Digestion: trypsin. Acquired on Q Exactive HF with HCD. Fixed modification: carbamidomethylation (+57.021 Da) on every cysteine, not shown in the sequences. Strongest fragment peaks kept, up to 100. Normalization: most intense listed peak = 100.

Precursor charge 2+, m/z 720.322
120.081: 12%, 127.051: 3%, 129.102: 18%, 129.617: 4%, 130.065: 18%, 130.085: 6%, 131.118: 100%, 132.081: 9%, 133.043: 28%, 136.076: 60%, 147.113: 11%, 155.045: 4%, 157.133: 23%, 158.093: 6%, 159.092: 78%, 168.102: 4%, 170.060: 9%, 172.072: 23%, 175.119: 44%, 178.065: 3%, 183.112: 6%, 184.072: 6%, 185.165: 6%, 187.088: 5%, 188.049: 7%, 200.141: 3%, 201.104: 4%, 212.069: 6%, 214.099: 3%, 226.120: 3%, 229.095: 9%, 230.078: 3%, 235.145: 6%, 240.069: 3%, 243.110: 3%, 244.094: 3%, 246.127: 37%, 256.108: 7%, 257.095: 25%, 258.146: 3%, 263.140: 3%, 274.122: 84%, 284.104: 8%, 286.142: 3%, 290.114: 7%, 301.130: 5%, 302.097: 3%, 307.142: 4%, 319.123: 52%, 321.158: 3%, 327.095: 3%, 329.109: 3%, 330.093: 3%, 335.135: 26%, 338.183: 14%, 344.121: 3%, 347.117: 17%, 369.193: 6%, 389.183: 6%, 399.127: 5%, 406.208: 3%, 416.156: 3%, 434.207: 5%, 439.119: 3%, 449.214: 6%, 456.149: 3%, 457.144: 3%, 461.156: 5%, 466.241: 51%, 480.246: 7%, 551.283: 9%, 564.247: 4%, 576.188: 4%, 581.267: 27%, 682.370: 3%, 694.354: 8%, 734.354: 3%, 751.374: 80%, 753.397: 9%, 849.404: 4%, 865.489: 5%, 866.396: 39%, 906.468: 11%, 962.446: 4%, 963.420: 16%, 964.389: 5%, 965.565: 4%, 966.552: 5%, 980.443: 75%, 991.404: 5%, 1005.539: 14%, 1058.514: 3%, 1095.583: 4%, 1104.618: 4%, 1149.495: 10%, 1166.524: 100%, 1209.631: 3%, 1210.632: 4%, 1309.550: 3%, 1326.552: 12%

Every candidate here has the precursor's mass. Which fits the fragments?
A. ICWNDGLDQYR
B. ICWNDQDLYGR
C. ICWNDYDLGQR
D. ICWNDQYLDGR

A fits best. Count of matched b and y ions: 11 for A, 7 for B, 7 for C and 7 for D.

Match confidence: 0.99
Assignments: 133.043 (imm C(cam)), 136.076 (imm Y), 158.093 (y1-NH3), 159.092 (imm W), 175.119 (y1), 230.078 (ND internal), 244.094 (DQ internal), 246.127 (a2), 274.122 (b2), 286.142 (DGL internal), 301.130 (WN internal), 319.123 (CW-CO internal), 321.158 (y2-NH3), 338.183 (y2), 347.117 (CW internal), 416.156 (WND internal), 449.214 (y3-NH3), 466.241 (y3), 564.247 (y4-NH3), 576.188 (CWND internal), 581.267 (y4), 694.354 (y5), 734.354 (y6-NH3), 751.374 (y6), 866.396 (y7), 963.420 (y8-NH3), 980.443 (y8), 1149.495 (y9-NH3), 1166.524 (y9), 1326.552 (y10)